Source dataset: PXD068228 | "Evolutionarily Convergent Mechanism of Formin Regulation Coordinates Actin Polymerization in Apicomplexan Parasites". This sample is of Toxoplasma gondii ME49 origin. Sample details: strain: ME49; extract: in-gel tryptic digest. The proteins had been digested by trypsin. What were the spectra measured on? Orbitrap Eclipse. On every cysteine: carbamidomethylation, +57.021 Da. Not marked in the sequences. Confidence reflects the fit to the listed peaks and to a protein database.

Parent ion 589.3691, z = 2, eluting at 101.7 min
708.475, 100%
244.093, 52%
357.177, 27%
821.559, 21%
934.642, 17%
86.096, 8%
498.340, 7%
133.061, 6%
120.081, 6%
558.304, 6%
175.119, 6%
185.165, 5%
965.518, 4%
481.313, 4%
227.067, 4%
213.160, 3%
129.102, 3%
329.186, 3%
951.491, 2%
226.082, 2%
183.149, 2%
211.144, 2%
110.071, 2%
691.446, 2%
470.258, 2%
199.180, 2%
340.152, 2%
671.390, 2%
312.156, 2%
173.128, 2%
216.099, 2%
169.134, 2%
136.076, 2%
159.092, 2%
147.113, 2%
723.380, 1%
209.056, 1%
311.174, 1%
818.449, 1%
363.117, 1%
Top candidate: DQLLPLPILR
Certainty: 99%
Competing matches: none in contention
Calculated mass: 1176.7230 Da
Mass error: +0.5 ppm
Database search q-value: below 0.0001
Organism: Toxoplasma gondii
Order taken from the database: D1-Q2, P5-L6, P7-L9
Fragment ions:
708.475	y6
244.093	b2
357.177	b3
821.559	y7
934.642	y8
86.096	L/I immonium
498.340	y4
175.119	y1
481.313	y4-NH3
227.067	b2-NH3
226.082	b2-H2O
183.149	LP-CO internal
211.144	LP internal
691.446	y6-NH3
470.258	b4
340.152	b3-NH3
216.099	a2